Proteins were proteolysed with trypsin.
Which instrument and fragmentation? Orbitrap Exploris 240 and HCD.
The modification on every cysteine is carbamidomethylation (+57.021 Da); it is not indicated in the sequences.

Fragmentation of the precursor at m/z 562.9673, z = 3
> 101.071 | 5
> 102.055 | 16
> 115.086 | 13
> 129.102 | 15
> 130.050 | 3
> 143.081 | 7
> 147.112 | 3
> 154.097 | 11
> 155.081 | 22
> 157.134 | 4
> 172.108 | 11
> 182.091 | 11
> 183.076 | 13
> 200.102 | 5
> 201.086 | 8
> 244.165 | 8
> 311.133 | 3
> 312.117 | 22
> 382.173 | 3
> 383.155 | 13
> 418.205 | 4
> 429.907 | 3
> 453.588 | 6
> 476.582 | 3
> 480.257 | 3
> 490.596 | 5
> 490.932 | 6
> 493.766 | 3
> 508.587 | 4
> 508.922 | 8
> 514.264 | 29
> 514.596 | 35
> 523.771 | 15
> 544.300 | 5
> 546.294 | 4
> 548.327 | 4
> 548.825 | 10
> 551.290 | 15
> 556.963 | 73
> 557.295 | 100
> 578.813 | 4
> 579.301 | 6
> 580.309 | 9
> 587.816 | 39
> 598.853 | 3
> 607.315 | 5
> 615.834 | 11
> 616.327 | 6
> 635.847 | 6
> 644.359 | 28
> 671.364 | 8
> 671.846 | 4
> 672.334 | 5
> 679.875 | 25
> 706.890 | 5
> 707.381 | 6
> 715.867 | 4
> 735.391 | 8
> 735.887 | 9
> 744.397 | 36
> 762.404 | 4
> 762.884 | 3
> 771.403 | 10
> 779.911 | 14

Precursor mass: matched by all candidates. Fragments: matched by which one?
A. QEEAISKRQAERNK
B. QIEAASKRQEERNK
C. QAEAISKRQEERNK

Candidate C.

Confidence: high
Matched peaks: {"101.071": "a1", "102.055": "immonium E", "129.102": "y1-H2O", "147.112": "y1", "172.108": "a2", "182.091": "b2-H2O", "183.076": "b2-NH3", "200.102": "b2", "201.086": "internal AE", "311.133": "b3-H2O", "312.117": "b3-NH3", "382.173": "b4-H2O", "383.155": "b4-NH3", "453.588": "y11+++", "480.257": "y7++", "544.300": "y8++", "546.294": "y4", "556.963": "prec-H2O+++", "557.295": "prec-NH3+++", "578.813": "y9-H2O++", "579.301": "y9-NH3++", "587.816": "y9++", "635.847": "y10-NH3++", "644.359": "y10++", "671.364": "y11-NH3++", "679.875": "y11++", "735.391": "y12-H2O++", "735.887": "y12-NH3++", "744.397": "y12++", "771.403": "y13-NH3++", "779.911": "y13++"}